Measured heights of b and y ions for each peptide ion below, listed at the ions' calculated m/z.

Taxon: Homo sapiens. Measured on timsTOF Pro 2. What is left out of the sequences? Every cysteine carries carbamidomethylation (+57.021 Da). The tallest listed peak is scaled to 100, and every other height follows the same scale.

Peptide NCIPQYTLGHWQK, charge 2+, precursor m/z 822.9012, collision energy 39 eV
peak 275.08 / 100 b2+,
peak 275.17 / 19 y2+,
peak 388.16 / 60 b3+,
peak 461.25 / 50 y3+,
peak 598.31 / 53 y4+,
peak 655.33 / 48 y5+,
peak 768.42 / 20 y6+,
peak 869.46 / 50 y7+,
peak 1032.53 / 45 y8+,
peak 1160.58 / 35 y9+,
peak 1257.64 / 62 y10+,
peak 1370.72 / 44 y11+

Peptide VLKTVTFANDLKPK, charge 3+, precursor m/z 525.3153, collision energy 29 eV
peak 244.17 / 74 y2+,
peak 485.34 / 35 y4+,
peak 600.37 / 40 y5+,
peak 681.39 / 56 y12++,
peak 785.45 / 100 y7+,
peak 932.52 / 74 y8+

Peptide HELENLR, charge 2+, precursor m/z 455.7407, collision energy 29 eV
peak 267.11 / 80 b2+,
peak 380.19 / 82 b3+,
peak 402.25 / 94 y3+,
peak 531.29 / 22 y4+,
peak 623.28 / 73 b5+,
peak 644.37 / 100 y5+,
peak 773.42 / 45 y6+

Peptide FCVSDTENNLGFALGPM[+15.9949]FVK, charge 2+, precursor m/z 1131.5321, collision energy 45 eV
peak 308.11 / 61 b2+,
peak 393.25 / 66 y3+,
peak 407.17 / 71 b3+,
peak 494.21 / 42 b4+,
peak 609.23 / 48 b5+,
peak 637.34 / 14 y5+,
peak 694.36 / 100 y6+,
peak 807.44 / 58 y7+,
peak 839.32 / 25 b7+,
peak 878.48 / 27 y8+,
peak 953.37 / 30 b8+,
peak 1025.55 / 30 y9+,
peak 1082.57 / 15 y10+,
peak 1180.49 / 41 b10+,
peak 1195.65 / 44 y11+,
peak 1309.70 / 33 y12+,
peak 1423.74 / 13 y13+,
peak 1455.62 / 13 b13+,
peak 1568.70 / 39 b14+

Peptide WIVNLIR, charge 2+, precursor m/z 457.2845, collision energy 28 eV
peak 288.20 / 21 y2+,
peak 300.17 / 32 b2+,
peak 401.29 / 11 y3+,
peak 515.33 / 38 y4+,
peak 614.40 / 100 y5+,
peak 727.48 / 21 y6+

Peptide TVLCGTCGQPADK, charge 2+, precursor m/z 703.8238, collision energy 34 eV
peak 262.14 / 10 y2+,
peak 314.21 / 56 b3+,
peak 430.23 / 100 y4+,
peak 474.24 / 10 b4+,
peak 615.31 / 11 y6+,
peak 775.34 / 26 y7+,
peak 933.41 / 21 y9+,
peak 1093.44 / 48 y10+,
peak 1206.52 / 10 y11+

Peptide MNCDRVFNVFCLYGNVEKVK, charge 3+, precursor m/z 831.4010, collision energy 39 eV
peak 246.09 / 4 b2+,
peak 374.28 / 25 y3+,
peak 387.23 / 14 y7++,
peak 462.20 / 19 b7++,
peak 468.76 / 39 y8++,
peak 503.32 / 43 y4+,
peak 519.22 / 100 b8++,
peak 525.30 / 7 y9++,
peak 568.75 / 62 b9++,
peak 602.39 / 4 y5+,
peak 605.32 / 34 y10++,
peak 642.29 / 14 b10++,
peak 678.85 / 12 y11++,
peak 716.43 / 11 y6+,
peak 722.30 / 11 b11++,
peak 728.39 / 16 y12++,
peak 773.45 / 30 y7+,
peak 776.32 / 21 b6+,
peak 778.84 / 8 b12++,
peak 785.41 / 23 y13++,
peak 923.39 / 19 b7+,
peak 936.51 / 47 y8+,
peak 1037.43 / 23 b8+,
peak 1049.60 / 31 y9+,
peak 1136.50 / 14 b9+,
peak 1181.08 / 23 y19++,
peak 1209.63 / 49 y10+,
peak 1283.57 / 5 b10+,
peak 1356.70 / 8 y11+,
peak 1443.60 / 8 b11+,
peak 1455.77 / 5 y12+,
peak 1556.68 / 9 b12+

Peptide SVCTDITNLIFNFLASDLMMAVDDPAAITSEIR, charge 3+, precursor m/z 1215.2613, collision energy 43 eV
peak 288.20 / 12 y2+,
peak 347.14 / 13 b3+,
peak 504.28 / 60 y4+,
peak 605.33 / 13 y5+,
peak 957.54 / 13 y9+,
peak 1004.47 / 13 b9+,
peak 1072.56 / 26 y10+,
peak 1117.56 / 54 b10+,
peak 1187.59 / 51 y11+,
peak 1264.11 / 100 y23++,
peak 1264.62 / 12 b11+,
peak 1286.66 / 56 y12+,
peak 1488.74 / 13 y14+,
peak 1619.78 / 43 y15+

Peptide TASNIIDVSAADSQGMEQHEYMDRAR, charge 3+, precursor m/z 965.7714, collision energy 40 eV
peak 374.17 / 72 b4+,
peak 402.26 / 67 y3+,
peak 487.25 / 100 b5+,
peak 600.34 / 14 b6+,
peak 603.28 / 40 y9++,
peak 715.36 / 43 b7+,
peak 869.38 / 69 y14++,
peak 962.41 / 15 y16++,
peak 997.93 / 58 y17++,
peak 1041.44 / 28 y18++,
peak 1042.96 / 26 b20++,
peak 1090.98 / 94 y19++,
peak 1148.49 / 72 y20++,
peak 1205.03 / 42 y21++,
peak 1205.55 / 14 y9+,
peak 1261.57 / 12 y22++,
peak 1318.59 / 15 y23++,
peak 1362.11 / 27 y24++

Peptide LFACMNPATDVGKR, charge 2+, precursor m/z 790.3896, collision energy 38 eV
peak 332.20 / 13 b3+,
peak 459.30 / 87 y4+,
peak 492.23 / 66 b4+,
peak 574.33 / 100 y5+,
peak 843.47 / 31 y8+,
peak 957.51 / 53 y9+,
peak 1006.45 / 35 b9+,
peak 1088.55 / 47 y10+,
peak 1248.58 / 57 y11+,
peak 1319.62 / 13 y12+

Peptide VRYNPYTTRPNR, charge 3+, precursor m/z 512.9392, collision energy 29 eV
peak 289.16 / 27 y2+,
peak 315.67 / 38 b5++,
peak 372.71 / 20 y6++,
peak 386.21 / 15 y3+,
peak 419.24 / 11 b3+,
peak 498.25 / 11 b8++,
peak 502.77 / 35 y8++,
peak 533.28 / 100 b4+,
peak 559.79 / 6 y9++,
peak 576.30 / 23 b9++,
peak 624.83 / 12 b10++,
peak 641.32 / 46 y10++,
peak 681.85 / 16 b11++,
peak 793.40 / 6 b6+

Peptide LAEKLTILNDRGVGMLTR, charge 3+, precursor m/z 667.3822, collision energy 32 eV
peak 276.17 / 33 y2+,
peak 442.27 / 38 b4+,
peak 520.29 / 60 y4+,
peak 555.35 / 47 b5+,
peak 556.32 / 29 b10++,
peak 577.31 / 41 y5+,
peak 616.33 / 47 y11++,
peak 634.37 / 8 b11++,
peak 672.87 / 31 y12++,
peak 723.40 / 100 y13++,
peak 733.40 / 8 y7+,
peak 769.48 / 17 b7+,
peak 779.94 / 16 y14++,
peak 843.99 / 27 y15++,
peak 908.51 / 90 y16++,
peak 944.03 / 20 y17++

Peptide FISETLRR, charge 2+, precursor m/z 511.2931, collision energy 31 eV
peak 261.16 / 21 b2+,
peak 348.19 / 19 b3+,
peak 444.30 / 17 y3+,
peak 545.35 / 51 y4+,
peak 578.28 / 21 b5+,
peak 674.39 / 9 y5+,
peak 761.43 / 100 y6+,
peak 847.47 / 18 b7+,
peak 874.51 / 34 y7+

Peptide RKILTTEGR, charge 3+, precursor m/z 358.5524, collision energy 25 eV
peak 232.14 / 74 y2+,
peak 285.20 / 46 b2+,
peak 361.18 / 73 y3+,
peak 398.29 / 49 b3+,
peak 459.27 / 15 y8++,
peak 462.23 / 48 y4+,
peak 563.28 / 100 y5+,
peak 676.36 / 25 y6+